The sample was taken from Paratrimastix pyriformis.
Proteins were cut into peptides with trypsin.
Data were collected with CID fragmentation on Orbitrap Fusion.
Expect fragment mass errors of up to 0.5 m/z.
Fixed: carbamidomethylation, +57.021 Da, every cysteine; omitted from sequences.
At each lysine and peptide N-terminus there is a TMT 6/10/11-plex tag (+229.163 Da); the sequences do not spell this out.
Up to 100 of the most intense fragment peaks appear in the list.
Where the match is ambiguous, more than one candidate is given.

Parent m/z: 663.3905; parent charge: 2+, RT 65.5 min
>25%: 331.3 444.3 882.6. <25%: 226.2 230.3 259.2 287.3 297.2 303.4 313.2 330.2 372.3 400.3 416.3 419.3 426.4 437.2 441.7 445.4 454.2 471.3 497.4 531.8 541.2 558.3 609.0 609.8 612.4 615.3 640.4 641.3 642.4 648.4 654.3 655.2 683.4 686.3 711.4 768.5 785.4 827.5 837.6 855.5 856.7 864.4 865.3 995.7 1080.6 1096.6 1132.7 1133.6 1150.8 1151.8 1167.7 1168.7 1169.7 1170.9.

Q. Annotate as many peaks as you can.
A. y4+ = 471.3, y6+ +GS = 615.3, y7+ +A = 686.3, y8+ +V = 785.4, y9+ +P = 882.6, y10+ +L = 995.7, b1+ +T = 331.3, b2+ +L = 444.3, b4+ +PV = 640.4, b5+ +A = 711.4, b7+ +GS = 855.5, b9+ +PQ = 1080.6, b10+ +A = 1151.8, y4-NH3+ = 454.2, b2-H2O+ = 426.4, b7-H2O+ = 837.6, a1+ = 303.4, a2+ = 416.3, a7+ = 827.5, p-H2O++ = 654.3, b2+ iso1 = 445.4, b7+ iso1 = 856.7

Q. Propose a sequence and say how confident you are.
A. TLPVAGSPQAR 99%

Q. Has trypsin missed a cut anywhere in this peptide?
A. It has none.